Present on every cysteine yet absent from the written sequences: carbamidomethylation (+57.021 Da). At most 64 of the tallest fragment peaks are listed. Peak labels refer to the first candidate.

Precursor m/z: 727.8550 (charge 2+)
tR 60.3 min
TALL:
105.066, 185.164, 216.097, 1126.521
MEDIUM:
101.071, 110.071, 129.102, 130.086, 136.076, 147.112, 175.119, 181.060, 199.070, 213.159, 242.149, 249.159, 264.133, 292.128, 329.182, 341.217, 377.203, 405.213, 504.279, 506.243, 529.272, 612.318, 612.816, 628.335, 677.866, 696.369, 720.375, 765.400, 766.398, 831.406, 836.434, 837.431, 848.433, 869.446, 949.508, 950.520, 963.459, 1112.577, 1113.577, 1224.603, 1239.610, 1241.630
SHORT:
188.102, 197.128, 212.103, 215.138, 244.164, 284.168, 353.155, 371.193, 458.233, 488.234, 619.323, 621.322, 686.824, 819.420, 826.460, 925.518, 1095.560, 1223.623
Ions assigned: 101.071: imm Q, 129.102: y1-H2O, 130.086: y1-NH3, 136.076: imm Y, 147.112: y1, 188.102: a2, 199.070: b2-NH3, 216.097: b2, 329.182: b3, 377.203: y3, 405.213: int QIY, 488.234: y4-H2O, 506.243: y4, 619.323: y5, 720.375: y6, 831.406: y7-NH3, 848.433: y7, 963.459: y8, 1126.521: y9, 1239.610: y10
Possible sequences:
1. SQIYDQTLETEK, 0.99
PTMs: none
Calculated monoisotopic mass: 1453.6937 Da
Error: +1.2 ppm
Matched intensity: 44%
Cleavages seen: 9 of 11
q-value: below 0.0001
Organism: Mus musculus
Probably co-isolated: VIQYLAHVASSHK, 2+, precursor 726.90. Ions: 213.159: b2, 284.168: y2, 341.217: b3, 458.233: y4, 504.279: b4, 529.272: y5, 628.335: y6, 765.400: y7, 836.434: y8, 1112.577: y10

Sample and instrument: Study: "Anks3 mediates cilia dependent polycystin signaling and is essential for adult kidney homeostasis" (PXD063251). Species sampled: Mus musculus. Experimental condition: strain: Pkd1 flox/flox; Pax8rtTA; TetOCre; material: primary kidney cell culture; extract: anti-Anks3 immunoprecipitate, 75 kDa gel band. enzyme=trypsin. For these measurements the instrument was Q Exactive Plus.